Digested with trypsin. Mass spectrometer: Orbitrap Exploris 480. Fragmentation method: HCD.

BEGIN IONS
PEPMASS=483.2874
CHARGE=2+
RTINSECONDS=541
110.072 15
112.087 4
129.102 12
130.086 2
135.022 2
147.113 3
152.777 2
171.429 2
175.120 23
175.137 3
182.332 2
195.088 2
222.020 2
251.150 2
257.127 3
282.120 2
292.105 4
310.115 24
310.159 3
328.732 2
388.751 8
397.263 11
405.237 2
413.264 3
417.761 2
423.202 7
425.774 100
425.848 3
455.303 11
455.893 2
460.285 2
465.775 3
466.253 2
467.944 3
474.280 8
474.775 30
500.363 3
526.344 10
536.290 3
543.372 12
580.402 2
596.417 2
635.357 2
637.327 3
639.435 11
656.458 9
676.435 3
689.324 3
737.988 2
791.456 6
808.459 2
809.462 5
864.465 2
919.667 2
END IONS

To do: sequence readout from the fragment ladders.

The precursor, m/z 483.2874 with charge state 2+, has neutral mass 964.560 Da.

y series read C-terminus first; origin at water plus a proton (19.018):
y1 175.120: +156.102 = R
y? 543.372: +368.252 = an unresolved gap
y? 656.458: +113.086 = L/I
End of the y ladder to MH+: 309.11 = an unresolved gap

Series: b; read from: N-terminus; start: a proton (1.007):
b? 310.115: +309.108 = an unresolved gap
b? 423.202: +113.087 = L/I
b? 536.290: +113.088 = L/I
b? 635.357: +99.067 = V
b? 791.456: +156.099 = R
MH+ minus water minus the last b ion: 156.10 = R

Reading, N- to C-terminus: <gap 309.108>LLVRR (unresolved stretches are given as masses). I and L are not distinguished.

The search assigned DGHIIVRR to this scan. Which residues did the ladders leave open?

- DGH: calculated 309.107, observed 309.108
Peptide mass: 964.557 Da (calculated).

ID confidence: secure, 99%
Peak assignments:
175.12: y1
543.37: y4
656.46: y5
328.73: y5²⁺
397.26: y6²⁺
425.77: y7²⁺
310.12: b3
423.20: b4
536.29: b5
635.36: b6
791.46: b7
413.26: y3-NH3
526.34: y4-NH3
639.44: y5-NH3
388.75: y6-NH3²⁺
292.11: b3-H2O
282.12: a3
474.28: prec-H2O²⁺
474.78: prec-NH3²⁺
195.09: GH internal
251.15: HI internal
110.07: immonium H
112.09: immonium R-NH3